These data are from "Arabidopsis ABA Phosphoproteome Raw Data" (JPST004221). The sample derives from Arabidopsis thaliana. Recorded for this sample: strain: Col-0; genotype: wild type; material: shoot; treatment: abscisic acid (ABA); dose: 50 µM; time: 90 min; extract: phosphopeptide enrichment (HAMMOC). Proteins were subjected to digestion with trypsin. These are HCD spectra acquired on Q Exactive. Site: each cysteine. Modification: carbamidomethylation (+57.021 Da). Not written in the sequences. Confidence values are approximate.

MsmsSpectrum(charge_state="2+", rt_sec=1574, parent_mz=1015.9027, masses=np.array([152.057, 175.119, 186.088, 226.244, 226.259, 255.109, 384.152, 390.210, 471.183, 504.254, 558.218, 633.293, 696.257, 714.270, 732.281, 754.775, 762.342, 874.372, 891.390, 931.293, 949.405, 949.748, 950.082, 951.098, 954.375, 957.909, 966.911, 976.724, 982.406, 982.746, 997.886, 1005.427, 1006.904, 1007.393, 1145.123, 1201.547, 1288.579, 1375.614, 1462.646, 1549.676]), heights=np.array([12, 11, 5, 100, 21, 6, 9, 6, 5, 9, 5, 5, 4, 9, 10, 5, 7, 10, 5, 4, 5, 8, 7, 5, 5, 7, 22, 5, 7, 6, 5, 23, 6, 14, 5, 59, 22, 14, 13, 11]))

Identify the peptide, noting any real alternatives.
1. ANS[Phospho]ESSSSPVNEEENSQR [probable]

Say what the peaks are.
1201.547 y10 | 1005.427 y8 | 1288.579 y11 | 966.911 precursor-H3PO4++ | 1007.393 precursor-NH3++ | 1375.614 y12 | 1462.646 y13 | 1549.676 y14 | 175.119 y1 | 874.372 y16-H3PO4++ | 732.281 b8-H3PO4 | 504.254 y4 | 384.152 b4-H3PO4 | 762.342 y6 | 390.210 y3 | 255.109 b3-H3PO4 | 1006.904 precursor-H2O++ | 558.218 b6-H3PO4 | 633.293 y5 | 891.390 y7 | 186.088 b2 | 471.183 b5-H3PO4

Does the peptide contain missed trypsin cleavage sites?
It has none.

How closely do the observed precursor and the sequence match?
With a calculated m/z of 1015.9004, the error comes to +2.3 ppm.

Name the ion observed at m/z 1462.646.
m/z 1462.646 = y13; the last 13 residues (SSSPVNEEENSQR), charge 1+.

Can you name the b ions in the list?
b2.